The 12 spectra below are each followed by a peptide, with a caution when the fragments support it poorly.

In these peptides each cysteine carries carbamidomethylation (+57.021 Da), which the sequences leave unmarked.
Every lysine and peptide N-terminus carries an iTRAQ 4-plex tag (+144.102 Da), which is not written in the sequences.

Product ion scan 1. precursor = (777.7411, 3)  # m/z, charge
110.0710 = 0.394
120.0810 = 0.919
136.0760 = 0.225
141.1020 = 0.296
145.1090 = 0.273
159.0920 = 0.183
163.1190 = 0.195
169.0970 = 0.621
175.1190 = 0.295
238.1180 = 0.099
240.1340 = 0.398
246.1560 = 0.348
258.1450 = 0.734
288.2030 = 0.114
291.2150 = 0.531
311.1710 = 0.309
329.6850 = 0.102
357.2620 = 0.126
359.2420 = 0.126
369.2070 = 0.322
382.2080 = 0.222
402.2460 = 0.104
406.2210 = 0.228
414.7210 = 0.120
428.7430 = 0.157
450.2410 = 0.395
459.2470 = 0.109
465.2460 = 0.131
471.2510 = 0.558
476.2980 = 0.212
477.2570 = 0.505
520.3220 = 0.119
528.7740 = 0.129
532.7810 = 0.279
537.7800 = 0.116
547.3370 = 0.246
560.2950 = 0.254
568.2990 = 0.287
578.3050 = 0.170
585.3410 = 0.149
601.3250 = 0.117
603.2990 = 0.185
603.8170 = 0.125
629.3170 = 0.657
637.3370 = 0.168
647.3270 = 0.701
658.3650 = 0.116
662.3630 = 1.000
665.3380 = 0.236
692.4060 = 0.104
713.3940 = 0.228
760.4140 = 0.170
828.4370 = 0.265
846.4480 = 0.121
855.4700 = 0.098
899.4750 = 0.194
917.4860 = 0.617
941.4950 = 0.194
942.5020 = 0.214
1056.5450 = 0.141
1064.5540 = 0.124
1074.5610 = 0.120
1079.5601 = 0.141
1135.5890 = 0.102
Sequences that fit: {"AFLADPSAFAAAAPAAAATTAAPAA": "90%"}
Chemical formula: C103[13C]3H163N26[15N]O32 | Cleavages seen: 8 of 24
Assigned peaks:
y3: 258.1450
b3: 476.2980
b4: 547.3370
b5: 662.3630
b7: 846.4480
b8: 917.4860
b9: 1064.5540
b10: 1135.5890
y3-H2O: 240.1340
y4-H2O: 311.1710
b7-H2O: 828.4370
b8-H2O: 899.4750
int(PAAAA): 382.2080
immonium F: 120.0810
intact tag: 145.1090

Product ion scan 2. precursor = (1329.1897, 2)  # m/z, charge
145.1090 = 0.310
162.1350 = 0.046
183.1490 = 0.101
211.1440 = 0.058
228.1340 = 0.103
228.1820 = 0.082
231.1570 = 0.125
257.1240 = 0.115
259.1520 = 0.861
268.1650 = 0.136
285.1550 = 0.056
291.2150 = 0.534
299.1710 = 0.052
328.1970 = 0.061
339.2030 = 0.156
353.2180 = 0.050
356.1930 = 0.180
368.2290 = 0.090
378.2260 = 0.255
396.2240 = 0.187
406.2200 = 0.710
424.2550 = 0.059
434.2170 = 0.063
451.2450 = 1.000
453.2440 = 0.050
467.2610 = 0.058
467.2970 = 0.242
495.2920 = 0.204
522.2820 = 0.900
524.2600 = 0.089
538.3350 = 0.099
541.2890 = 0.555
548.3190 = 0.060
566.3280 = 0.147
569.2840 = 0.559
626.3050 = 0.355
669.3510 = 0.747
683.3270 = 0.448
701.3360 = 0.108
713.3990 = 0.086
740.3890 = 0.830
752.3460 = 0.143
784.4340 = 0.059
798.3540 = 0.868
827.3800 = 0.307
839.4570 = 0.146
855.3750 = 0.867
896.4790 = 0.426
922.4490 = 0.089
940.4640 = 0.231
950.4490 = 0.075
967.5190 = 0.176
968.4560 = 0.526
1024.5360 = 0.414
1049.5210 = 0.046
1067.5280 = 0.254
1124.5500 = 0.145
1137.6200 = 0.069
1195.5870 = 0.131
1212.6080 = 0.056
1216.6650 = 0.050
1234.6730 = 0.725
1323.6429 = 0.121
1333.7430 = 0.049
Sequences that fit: {"NFYGGN[Deamidated]GIVGAQVPLGAGVAFACK as its M+1 isotope": "90%"}
Chemical formula: C115[13C]6H186N30[15N]2O33S | Cleavages seen: 23 of 23
Assigned peaks:
y1: 291.2150
y2: 451.2450
y3: 522.2820
y4: 669.3510
y5: 740.3890
y6: 839.4570
y7: 896.4790
y8: 967.5190
y9: 1024.5360
y10: 1137.6200
y11: 1234.6730
y12: 1333.7430
b1: 259.1520
b2: 406.2200
b3: 569.2840
b4: 626.3050
b5: 683.3270
b6: 798.3540
b7: 855.3750
b8: 968.4560
b9: 1067.5280
b10: 1124.5500
b11: 1195.5870
b12: 1323.6429
y2-NH3: 434.2170
b8-H2O: 950.4490
b9-H2O: 1049.5210
a1: 231.1570
a2: 378.2260
a3: 541.2890
a7: 827.3800
a8: 940.4640
int(PL-CO): 183.1490
int(PL): 211.1440
int(QV): 228.1340
int(GAQ): 257.1240
int(PLG): 268.1650
int(GAGV): 285.1550
int(AQV): 299.1710
int(PLGA): 339.2030
int(VGAQ): 356.1930
int(AQVP): 396.2240
int(PLGAGV): 495.2920
intact tag: 145.1090

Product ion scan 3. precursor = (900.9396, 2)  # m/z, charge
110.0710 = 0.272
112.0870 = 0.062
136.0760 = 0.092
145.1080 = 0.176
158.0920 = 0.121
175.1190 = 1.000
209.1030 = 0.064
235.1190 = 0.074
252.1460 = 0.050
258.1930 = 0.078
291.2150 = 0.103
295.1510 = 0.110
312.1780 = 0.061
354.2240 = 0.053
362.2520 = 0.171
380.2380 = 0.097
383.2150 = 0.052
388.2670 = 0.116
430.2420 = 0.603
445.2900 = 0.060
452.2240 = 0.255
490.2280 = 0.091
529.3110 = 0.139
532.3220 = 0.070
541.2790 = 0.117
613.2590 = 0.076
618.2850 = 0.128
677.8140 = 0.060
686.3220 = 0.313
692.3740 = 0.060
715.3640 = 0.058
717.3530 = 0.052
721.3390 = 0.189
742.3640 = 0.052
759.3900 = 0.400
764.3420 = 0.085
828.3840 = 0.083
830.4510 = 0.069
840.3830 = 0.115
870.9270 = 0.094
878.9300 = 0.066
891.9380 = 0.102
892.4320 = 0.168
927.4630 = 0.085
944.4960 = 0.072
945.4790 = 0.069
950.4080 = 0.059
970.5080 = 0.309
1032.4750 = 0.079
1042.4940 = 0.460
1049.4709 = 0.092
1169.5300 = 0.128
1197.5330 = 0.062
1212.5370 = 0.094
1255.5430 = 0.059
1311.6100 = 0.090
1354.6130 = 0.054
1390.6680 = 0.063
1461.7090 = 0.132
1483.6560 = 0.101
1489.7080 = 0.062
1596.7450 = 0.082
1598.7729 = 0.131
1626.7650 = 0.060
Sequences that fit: no reliable match

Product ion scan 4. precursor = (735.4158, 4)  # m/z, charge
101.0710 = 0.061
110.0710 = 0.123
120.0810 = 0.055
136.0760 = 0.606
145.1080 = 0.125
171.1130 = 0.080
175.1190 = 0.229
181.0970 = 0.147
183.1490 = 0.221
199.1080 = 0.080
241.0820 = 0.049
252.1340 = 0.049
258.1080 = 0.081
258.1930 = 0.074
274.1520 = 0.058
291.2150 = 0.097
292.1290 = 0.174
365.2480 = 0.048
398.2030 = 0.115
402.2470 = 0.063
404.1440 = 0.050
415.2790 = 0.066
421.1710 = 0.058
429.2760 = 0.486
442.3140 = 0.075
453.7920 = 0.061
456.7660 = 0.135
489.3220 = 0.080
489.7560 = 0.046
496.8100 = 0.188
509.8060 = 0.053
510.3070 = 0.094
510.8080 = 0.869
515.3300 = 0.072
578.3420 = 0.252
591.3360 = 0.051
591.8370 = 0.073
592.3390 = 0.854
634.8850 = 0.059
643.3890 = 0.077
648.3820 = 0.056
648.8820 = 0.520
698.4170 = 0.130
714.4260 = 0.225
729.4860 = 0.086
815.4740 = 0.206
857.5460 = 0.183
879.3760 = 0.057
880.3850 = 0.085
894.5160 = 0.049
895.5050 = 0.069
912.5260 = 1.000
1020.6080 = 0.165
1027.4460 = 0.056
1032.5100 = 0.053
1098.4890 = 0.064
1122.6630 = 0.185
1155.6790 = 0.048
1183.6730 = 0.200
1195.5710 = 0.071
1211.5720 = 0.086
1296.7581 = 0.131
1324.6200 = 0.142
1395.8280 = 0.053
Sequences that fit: {"KLAQQYYLVYQEPIPTAQLVQR as its M+1 isotope": "98%"}
Chemical formula: C131[13C]6H217N33[15N]2O36 | Cleavages seen: 14 of 21
Assigned peaks:
y1: 175.1190
y3: 402.2470
y4: 515.3300
y5: 643.3890
y6: 714.4260
y7: 815.4740
y8: 912.5260
y8^2+: 456.7660
y10: 1122.6630
b4: 729.4860
b4^2+: 365.2480
b5: 857.5460
b5^2+: 429.2760
b6: 1020.6080
b6^2+: 510.8080
b7: 1183.6730
b7^2+: 592.3390
b8: 1296.7581
b8^2+: 648.8820
b9: 1395.8280
b9^2+: 698.4170
y8-H2O: 894.5160
y8-NH3: 895.5050
a7: 1155.6790
int(PT-CO): 171.1130
int(PT-H2O): 181.0970
int(PT): 199.1080
int(QE): 258.1080
int(QY): 292.1290
int(PTAQ): 398.2030
int(YQE): 421.1710
immonium Q: 101.0710
immonium Y: 136.0760
intact tag: 145.1080

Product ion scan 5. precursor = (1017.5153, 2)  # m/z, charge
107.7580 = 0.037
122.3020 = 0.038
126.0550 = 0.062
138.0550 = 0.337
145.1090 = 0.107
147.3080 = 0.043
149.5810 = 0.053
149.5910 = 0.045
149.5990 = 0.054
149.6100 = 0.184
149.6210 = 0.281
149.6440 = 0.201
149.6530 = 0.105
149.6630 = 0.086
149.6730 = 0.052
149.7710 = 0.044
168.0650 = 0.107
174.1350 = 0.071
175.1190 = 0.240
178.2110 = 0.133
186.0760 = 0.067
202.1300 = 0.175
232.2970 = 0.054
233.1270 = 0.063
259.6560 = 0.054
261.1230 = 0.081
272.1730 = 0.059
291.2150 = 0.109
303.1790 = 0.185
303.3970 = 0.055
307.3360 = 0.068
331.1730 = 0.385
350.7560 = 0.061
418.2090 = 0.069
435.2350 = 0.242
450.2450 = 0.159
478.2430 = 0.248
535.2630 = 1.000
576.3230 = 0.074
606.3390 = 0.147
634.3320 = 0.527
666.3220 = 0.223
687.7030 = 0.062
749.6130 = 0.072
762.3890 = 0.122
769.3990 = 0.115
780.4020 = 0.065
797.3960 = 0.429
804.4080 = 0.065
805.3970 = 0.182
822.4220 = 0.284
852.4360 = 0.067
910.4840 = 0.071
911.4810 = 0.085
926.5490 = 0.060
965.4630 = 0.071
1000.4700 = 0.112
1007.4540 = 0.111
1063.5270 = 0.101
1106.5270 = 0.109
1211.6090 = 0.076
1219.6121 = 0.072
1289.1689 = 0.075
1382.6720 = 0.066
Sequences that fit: {"GEFGVYLVSDGSSRPYR as its M+1 isotope": "99%"}
Chemical formula: C88[13C]3H137N24[15N]O28 | Cleavages seen: 10 of 16
Assigned peaks:
y1: 175.1190
y3: 435.2350
y7: 822.4220
b1: 202.1300
b2: 331.1730
b3: 478.2430
b4: 535.2630
b5: 634.3320
b6: 797.3960
b7: 910.4840
b10: 1211.6090
y3-NH3: 418.2090
y7-H2O: 804.4080
y7-NH3: 805.3970
y9-NH3: 1007.4540
y10-NH3: 1106.5270
y11-NH3: 1219.6121
y12-NH3: 1382.6720
y14-H2O^2+: 769.3990
a1: 174.1350
a2: 303.1790
a3: 450.2450
a5: 606.3390
int(PY-CO): 233.1270
int(PY): 261.1230
intact tag: 145.1090
b7 iso1: 911.4810

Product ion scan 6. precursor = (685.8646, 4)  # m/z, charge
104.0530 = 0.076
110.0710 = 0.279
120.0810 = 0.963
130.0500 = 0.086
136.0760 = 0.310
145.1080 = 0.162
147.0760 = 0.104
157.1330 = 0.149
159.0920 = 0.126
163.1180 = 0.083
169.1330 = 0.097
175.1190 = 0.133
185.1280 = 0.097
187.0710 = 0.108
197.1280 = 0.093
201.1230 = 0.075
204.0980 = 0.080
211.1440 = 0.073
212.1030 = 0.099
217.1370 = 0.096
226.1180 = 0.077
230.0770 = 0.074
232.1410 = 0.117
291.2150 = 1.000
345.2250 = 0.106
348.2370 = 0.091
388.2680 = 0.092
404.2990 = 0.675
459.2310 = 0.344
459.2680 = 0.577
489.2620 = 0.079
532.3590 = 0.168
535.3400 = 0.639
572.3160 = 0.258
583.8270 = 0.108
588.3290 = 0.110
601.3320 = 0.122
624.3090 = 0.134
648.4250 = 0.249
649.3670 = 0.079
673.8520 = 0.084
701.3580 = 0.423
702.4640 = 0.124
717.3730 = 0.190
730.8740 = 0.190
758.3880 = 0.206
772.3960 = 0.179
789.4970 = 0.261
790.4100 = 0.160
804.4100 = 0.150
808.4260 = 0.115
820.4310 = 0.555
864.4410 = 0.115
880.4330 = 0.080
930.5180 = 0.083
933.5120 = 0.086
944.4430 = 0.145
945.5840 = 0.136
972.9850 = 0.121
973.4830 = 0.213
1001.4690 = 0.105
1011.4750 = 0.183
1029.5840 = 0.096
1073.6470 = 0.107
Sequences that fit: {"SINPLGGFVHYGEVTNDFIMLK as its M+1 isotope": "95%"}
Chemical formula: C121[13C]6H195N29[15N]2O34S | Cleavages seen: 12 of 21
Assigned peaks:
y1: 291.2150
y2: 404.2990
y3: 535.3400
y4: 648.4250
b1: 232.1410
b2: 345.2250
b3: 459.2680
b8: 930.5180
b9: 1029.5840
b10^2+: 583.8270
b13^2+: 758.3880
b17^2+: 972.9850
int(GE): 187.0710
int(VT): 201.1230
int(PL): 211.1440
int(NP): 212.1030
int(ND): 230.0770
immonium M: 104.0530
immonium H: 110.0710
immonium F: 120.0810
immonium Y: 136.0760
intact tag: 145.1080
b17^2+ iso1: 973.4830

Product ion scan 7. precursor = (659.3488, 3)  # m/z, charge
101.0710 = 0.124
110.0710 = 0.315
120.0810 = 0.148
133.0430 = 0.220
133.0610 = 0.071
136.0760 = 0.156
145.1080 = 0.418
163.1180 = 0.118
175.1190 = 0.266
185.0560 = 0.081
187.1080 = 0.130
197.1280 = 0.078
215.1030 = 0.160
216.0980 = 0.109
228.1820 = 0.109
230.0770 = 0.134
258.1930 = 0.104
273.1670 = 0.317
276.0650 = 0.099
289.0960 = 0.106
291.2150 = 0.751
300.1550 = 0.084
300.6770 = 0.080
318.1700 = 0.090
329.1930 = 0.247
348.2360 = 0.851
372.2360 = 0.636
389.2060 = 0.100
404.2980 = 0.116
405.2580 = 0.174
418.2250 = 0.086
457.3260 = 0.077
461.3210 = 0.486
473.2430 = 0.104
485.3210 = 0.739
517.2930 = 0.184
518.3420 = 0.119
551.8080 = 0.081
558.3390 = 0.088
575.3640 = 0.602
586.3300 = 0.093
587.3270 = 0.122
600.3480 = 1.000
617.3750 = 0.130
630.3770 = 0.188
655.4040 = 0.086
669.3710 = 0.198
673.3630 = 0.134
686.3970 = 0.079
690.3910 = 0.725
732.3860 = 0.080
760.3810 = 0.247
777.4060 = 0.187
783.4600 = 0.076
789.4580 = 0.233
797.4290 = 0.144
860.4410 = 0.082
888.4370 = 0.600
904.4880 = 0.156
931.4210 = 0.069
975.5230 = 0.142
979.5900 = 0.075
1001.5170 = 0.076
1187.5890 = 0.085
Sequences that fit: {"QVIDCQLADVN[Deamidated]NLGK": "98%"}
Chemical formula: C78[13C]6H142N22[15N]2O28S | Cleavages seen: 14 of 14
Assigned peaks:
y1: 291.2150
y2: 348.2360
y3: 461.3210
y4: 575.3640
y5: 690.3910
y6: 789.4580
y7: 904.4880
y8: 975.5230
b1: 273.1670
b2: 372.2360
b3: 485.3210
b4: 600.3480
b5: 760.3810
b6: 888.4370
b7: 1001.5170
b9: 1187.5890
y4-NH3: 558.3390
y5-NH3: 673.3630
a3: 457.3260
a5: 732.3860
a6: 860.4410
int(DV-CO): 187.1080
int(DV): 215.1030
int(N[Deamidated]N): 230.0770
int(DC): 276.0650
int(CQ): 289.0960
int(LAD): 300.1550
immonium Q: 101.0710
immonium C(cam): 133.0430
intact tag: 145.1080

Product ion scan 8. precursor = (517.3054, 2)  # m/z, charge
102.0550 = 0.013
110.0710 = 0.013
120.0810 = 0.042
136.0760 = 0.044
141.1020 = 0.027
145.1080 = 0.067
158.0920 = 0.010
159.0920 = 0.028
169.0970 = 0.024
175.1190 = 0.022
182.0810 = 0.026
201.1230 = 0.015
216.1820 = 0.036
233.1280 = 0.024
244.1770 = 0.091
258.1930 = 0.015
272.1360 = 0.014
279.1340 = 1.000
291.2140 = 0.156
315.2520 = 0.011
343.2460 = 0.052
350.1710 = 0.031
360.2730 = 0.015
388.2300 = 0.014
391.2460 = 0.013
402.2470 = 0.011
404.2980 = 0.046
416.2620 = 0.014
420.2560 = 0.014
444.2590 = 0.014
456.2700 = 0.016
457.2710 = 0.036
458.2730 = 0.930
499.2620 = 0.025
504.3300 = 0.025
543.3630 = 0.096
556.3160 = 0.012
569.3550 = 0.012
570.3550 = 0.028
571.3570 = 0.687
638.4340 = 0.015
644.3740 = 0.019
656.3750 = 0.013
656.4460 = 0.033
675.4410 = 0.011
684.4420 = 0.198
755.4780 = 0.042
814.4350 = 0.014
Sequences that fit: {"VVDLLAPY": "99%"}
Chemical formula: C47[13C]3H80N9[15N]O13 | Cleavages seen: 7 of 7
Assigned peaks:
y1: 182.0810
y2: 279.1340
y3: 350.1710
b1: 244.1770
b2: 343.2460
b3: 458.2730
b4: 571.3570
b5: 684.4420
b6: 755.4780
a1: 216.1820
a2: 315.2520
a4: 543.3630
a5: 656.4460
int(AP-CO): 141.1020
int(AP): 169.0970
immonium Y: 136.0760
intact tag: 145.1080

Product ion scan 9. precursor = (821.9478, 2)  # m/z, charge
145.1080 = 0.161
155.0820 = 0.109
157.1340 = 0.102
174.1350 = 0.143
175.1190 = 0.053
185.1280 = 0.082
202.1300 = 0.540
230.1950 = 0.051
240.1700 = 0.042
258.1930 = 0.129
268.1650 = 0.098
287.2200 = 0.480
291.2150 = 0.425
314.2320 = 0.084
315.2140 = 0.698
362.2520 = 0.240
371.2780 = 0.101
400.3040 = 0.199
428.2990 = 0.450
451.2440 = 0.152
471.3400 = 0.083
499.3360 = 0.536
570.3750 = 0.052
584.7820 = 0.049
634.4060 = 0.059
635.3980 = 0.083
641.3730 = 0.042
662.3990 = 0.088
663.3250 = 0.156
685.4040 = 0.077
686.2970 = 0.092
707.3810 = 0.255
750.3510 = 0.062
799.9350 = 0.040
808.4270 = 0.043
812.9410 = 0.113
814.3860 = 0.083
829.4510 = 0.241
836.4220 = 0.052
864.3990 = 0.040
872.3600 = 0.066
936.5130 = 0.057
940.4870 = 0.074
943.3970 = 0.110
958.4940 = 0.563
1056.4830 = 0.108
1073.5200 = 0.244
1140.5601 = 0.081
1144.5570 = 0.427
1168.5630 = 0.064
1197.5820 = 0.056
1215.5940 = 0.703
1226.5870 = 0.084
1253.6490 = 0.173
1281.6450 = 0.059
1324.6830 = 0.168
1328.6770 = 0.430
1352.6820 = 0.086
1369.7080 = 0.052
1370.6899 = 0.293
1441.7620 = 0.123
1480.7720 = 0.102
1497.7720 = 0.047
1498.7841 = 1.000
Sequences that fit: {"GILAADESTGSIAK with a sodium ion in place of a proton (+21.982 Da); the site is not settled": "90%"}
Assigned peaks:
y1: 291.2150
y2: 362.2520
y8: 958.4940
y9: 1073.5200
y10: 1144.5570
y11: 1215.5940
y12: 1328.6770
y13: 1441.7620
b1: 202.1300
b2: 315.2140
b3: 428.2990
b4: 499.3360
b5: 570.3750
b6: 685.4040
b7: 836.4220
b11: 1168.5630
b12: 1281.6450
b13: 1352.6820
y8-H2O: 940.4870
y11-H2O: 1197.5820
a1: 174.1350
a2: 287.2200
a3: 400.3040
a4: 471.3400
a7: 808.4270
a11: 1140.5601
a12: 1253.6490
a13: 1324.6830
precursor-H2O^2+: 812.9410
int(LA-CO): 157.1340
int(LA): 185.1280
intact tag: 145.1080

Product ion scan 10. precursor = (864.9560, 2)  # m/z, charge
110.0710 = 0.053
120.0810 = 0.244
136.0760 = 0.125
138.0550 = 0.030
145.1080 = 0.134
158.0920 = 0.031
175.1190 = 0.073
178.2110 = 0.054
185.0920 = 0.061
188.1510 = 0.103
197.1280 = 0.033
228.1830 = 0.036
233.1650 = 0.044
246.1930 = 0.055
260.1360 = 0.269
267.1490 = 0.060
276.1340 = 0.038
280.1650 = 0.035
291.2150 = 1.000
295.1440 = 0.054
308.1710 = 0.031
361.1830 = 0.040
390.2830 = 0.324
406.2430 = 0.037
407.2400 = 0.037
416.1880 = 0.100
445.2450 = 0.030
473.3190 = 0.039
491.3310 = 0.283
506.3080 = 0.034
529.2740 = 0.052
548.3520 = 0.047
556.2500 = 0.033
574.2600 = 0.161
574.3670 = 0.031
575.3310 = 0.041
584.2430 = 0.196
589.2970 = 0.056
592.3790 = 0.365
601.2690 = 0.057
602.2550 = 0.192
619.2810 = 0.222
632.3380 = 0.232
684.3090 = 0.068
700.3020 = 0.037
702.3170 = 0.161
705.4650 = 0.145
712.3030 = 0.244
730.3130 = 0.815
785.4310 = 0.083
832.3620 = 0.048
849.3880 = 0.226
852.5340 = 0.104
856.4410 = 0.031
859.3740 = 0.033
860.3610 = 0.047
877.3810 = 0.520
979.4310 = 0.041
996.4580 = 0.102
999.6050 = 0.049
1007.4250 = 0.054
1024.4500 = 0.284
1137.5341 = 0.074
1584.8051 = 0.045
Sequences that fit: {"DTN[Ammonia-loss]GSQFFITTVK": "40%", "DTNGSQ[Ammonia-loss]FFITTVK": "35%"}
Same sequence; the site is what is uncertain.
Assigned peaks (first sequence):
y1: 291.2150
y2: 390.2830
y3: 491.3310
y4: 592.3790
y5: 705.4650
y6: 852.5340
y7: 999.6050
b1: 260.1360
b2: 361.1830
b5: 602.2550
b6: 730.3130
b7: 877.3810
b8: 1024.4500
b9: 1137.5341
y3-H2O: 473.3190
y4-H2O: 574.3670
b5-H2O: 584.2430
b6-H2O: 712.3030
b7-H2O: 859.3740
b7-NH3: 860.3610
b8-NH3: 1007.4250
a5: 574.2600
a6: 702.3170
a7: 849.3880
a8: 996.4580
precursor-NH3^2+: 856.4410
int(FF-CO): 267.1490
int(QF): 276.1340
int(FF): 295.1440
immonium F: 120.0810
intact tag: 145.1080

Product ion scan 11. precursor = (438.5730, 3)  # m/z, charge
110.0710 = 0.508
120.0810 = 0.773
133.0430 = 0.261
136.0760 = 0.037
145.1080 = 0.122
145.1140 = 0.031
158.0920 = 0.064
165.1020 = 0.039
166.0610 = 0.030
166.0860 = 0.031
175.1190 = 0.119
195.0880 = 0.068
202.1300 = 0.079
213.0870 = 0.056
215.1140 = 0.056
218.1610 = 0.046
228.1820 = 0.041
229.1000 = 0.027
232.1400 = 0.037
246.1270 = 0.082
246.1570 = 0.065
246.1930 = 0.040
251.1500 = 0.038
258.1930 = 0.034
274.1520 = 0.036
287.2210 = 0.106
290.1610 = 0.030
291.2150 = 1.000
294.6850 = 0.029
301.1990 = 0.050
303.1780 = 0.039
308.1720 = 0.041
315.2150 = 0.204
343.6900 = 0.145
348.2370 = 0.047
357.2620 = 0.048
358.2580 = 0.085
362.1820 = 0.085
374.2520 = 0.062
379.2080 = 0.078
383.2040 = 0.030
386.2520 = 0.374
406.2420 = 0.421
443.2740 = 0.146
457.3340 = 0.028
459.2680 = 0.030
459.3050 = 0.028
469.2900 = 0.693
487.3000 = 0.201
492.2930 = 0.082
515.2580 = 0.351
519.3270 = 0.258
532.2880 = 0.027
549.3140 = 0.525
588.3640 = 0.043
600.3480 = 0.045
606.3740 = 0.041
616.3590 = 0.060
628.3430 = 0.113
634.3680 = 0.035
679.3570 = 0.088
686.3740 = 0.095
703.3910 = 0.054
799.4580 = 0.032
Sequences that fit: {"TGPN[Deamidated]LHGLFGR": "98%"}
Chemical formula: C56[13C]3H92N17[15N]O16 | Cleavages seen: 9 of 10
Assigned peaks:
y1: 175.1190
y2: 232.1400
y3: 379.2080
y4: 492.2930
y5: 549.3140
y6: 686.3740
y6^2+: 343.6900
y7: 799.4580
b1: 246.1570
b2: 303.1780
b4: 515.2580
b5: 628.3430
b6^2+: 383.2040
y1-NH3: 158.0920
y2-NH3: 215.1140
y3-NH3: 362.1820
y5-NH3: 532.2880
a1: 218.1610
a5: 600.3480
int(LHG): 308.1720
immonium H: 110.0710
immonium F: 120.0810
intact tag: 145.1080

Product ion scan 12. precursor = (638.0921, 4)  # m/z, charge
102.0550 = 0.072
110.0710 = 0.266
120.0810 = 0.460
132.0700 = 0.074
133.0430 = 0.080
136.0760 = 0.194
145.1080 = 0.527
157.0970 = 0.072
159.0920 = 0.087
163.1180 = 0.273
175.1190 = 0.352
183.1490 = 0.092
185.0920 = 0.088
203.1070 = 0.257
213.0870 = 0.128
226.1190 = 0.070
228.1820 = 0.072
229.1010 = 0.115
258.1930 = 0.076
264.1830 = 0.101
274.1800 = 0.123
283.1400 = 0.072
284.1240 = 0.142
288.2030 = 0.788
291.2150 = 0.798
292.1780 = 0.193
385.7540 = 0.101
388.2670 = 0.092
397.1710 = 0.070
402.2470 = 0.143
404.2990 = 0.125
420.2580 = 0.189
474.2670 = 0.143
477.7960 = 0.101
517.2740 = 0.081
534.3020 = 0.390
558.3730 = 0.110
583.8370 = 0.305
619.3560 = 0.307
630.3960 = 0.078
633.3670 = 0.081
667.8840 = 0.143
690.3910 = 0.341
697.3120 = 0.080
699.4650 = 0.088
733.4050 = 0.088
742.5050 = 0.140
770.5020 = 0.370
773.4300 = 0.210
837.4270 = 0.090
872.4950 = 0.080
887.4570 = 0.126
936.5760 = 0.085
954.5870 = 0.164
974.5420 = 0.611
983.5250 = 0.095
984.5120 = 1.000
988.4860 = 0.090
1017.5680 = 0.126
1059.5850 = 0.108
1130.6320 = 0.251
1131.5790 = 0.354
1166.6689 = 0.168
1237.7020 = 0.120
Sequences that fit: {"RVVVTAPSPDAPMFVM[Oxidation]GVNEK as its M+1 isotope": "99%"}
Chemical formula: C107[13C]6H186N28[15N]2O32S2 | Cleavages seen: 13 of 20
Assigned peaks:
y1: 291.2150
y2: 420.2580
y3: 534.3020
y4: 633.3670
y5: 690.3910
y6: 837.4270
b5: 699.4650
b6: 770.5020
b6^2+: 385.7540
b8: 954.5870
b8^2+: 477.7960
b10: 1166.6689
b10^2+: 583.8370
b11: 1237.7020
b11^2+: 619.3560
b12^2+: 667.8840
b13^2+: 733.4050
y2-H2O: 402.2470
y3-NH3: 517.2740
y6-CH4SO: 773.4300
y7-CH4SO: 872.4950
b8-H2O: 936.5760
a6: 742.5050
int(PDA): 284.1240
int(PSPD): 397.1710
immonium E: 102.0550
immonium F: 120.0810
intact tag: 145.1080

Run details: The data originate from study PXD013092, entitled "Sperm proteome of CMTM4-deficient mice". Source species: Mus musculus. Sample details: material: sperm; itraq mix: Cmtm4 knockout and wild type. Protein digestion was performed with trypsin. MS/MS acquired on Q Exactive.